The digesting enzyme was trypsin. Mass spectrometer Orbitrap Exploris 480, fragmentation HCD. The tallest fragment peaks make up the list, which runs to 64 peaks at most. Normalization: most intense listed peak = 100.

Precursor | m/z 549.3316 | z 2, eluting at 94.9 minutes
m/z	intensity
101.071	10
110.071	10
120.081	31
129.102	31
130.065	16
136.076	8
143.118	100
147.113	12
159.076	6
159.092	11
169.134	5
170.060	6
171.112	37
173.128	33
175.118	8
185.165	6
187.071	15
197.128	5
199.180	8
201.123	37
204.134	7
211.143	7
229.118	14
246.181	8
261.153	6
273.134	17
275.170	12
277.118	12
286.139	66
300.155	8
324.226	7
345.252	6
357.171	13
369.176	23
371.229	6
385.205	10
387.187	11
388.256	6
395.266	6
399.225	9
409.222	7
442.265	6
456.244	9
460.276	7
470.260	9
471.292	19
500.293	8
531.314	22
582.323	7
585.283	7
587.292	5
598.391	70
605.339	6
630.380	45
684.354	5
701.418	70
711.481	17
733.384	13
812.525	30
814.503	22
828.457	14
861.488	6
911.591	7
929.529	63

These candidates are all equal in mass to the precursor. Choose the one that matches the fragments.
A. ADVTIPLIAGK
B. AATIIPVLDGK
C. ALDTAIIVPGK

ADVTIPLIAGK, choice A.

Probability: 99%
Annotation: y6 (598.391) | b3 (286.139) | y1-H2O (129.102) | y8 (812.525) | b4-H2O (369.176) | y7 (711.481) | b2 (187.071) | y3 (275.170) | y1 (147.113) | b4 (387.187) | internal IPL (324.226) | y2 (204.134) | y9 (911.591) | y4 (388.256) | a2 (159.076) | internal PLIA (395.266) | y4-NH3 (371.229)